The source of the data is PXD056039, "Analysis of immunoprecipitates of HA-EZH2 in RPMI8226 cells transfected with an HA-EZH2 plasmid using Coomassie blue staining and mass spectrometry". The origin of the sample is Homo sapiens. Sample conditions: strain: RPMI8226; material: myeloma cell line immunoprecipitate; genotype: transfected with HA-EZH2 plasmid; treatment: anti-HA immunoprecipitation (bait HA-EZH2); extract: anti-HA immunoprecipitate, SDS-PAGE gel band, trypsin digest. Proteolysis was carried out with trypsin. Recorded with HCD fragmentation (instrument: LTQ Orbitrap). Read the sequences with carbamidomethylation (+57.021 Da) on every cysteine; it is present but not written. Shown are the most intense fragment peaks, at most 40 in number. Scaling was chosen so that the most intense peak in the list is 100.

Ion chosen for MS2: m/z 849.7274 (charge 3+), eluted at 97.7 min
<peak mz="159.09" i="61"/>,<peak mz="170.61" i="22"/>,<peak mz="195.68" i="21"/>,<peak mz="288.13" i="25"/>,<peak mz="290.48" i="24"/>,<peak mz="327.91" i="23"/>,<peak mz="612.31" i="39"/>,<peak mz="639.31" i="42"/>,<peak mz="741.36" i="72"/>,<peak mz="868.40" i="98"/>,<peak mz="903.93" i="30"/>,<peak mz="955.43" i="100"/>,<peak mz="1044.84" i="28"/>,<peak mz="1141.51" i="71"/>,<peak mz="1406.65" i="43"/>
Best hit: [Formyl]-MKPNIEPPENVEWSGAEASMFR
Conf.: very low
Neutral mass: 2546.160 Da
Marked peaks:
y8	868.40
y9	955.43
y10	1141.51
b2	288.13
b5	612.31
b6	741.36
b11 2+	639.31
b12	1406.65
imm W	159.09